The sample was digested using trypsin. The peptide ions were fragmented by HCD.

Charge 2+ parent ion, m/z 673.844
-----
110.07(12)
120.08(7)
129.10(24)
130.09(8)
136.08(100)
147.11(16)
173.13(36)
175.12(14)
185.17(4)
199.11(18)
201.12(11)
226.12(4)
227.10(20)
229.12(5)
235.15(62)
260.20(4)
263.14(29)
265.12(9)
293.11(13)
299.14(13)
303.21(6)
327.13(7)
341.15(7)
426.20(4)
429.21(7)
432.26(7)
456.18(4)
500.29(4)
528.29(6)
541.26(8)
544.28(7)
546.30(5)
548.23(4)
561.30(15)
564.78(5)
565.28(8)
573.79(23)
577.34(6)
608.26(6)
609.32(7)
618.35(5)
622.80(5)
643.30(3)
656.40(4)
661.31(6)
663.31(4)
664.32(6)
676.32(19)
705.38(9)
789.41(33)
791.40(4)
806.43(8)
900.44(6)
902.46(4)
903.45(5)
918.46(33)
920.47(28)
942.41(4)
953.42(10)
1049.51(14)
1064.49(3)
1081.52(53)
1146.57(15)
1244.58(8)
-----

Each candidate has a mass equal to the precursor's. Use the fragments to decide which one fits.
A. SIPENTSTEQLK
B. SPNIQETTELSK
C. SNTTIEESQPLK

The peptide is SIPENTSTEQLK (A).

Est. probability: 99%
Matched peaks:
y1-H2O	129.10
y1-NH3	130.09
y1	147.11
a2	173.13
b2	201.12
y2	260.20
int PEN	341.15
b5	541.26
y10-H2O²⁺	564.78
y10-NH3²⁺	565.28
y10²⁺	573.79
y5	618.35
y6	705.38
y7	806.43
y8-H2O	902.46
y8-NH3	903.45
y8	920.47
b9-NH3	942.41
y9	1049.51
y10	1146.57
Probable second peptide in the scan: VYYELDEERK, charge 2, m/z 672.33; its peaks: b2 263.14, y2 303.21, b3 426.20, y3 432.26, y4 561.30, y6 789.41, y7 918.46, y8 1081.52, y9 1244.58